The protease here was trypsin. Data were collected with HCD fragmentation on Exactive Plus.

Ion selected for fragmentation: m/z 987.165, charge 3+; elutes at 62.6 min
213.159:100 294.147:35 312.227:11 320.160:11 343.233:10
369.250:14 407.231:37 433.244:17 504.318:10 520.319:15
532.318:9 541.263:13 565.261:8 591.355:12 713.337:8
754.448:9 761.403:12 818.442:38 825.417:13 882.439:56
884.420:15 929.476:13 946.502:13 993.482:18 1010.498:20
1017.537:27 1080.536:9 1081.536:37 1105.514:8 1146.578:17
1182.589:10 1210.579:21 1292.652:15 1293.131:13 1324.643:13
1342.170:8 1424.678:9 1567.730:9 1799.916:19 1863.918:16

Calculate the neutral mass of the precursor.
First m/z − 1.00728, then × 3: 2958.473 Da.

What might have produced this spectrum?
IVVGYTYDGKPVTAGDLEAQGSM[Oxidation]ALLM[Oxidation]K
Match confidence: 0.99
Runners-up: -

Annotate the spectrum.
b2 213.16
y2 294.15
b3 312.23
int VGY 320.16
y3-CH4SO 343.23
b4 369.25
y3 407.23
a5 504.32
y4 520.32
b5 532.32
int PVTAGD 541.26
y5 591.36
b15^2 761.40
y8-CH4SO 818.44
y7 825.42
y8 882.44
y9-CH4SO 946.50
y9-NH3 993.48
y9 1010.50
y10-CH4SO 1017.54
y10 1081.54
y11-CH4SO 1146.58
y11 1210.58
y25^2 1324.64
y18-CH4SO 1799.92
y18 1863.92

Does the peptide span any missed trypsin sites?
None were missed.

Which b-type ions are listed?
b2, b3, b4, b5 and b15.

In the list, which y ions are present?
y2, y3, y4, y5, y7, y8, y9, y10, y11, y18 and y25.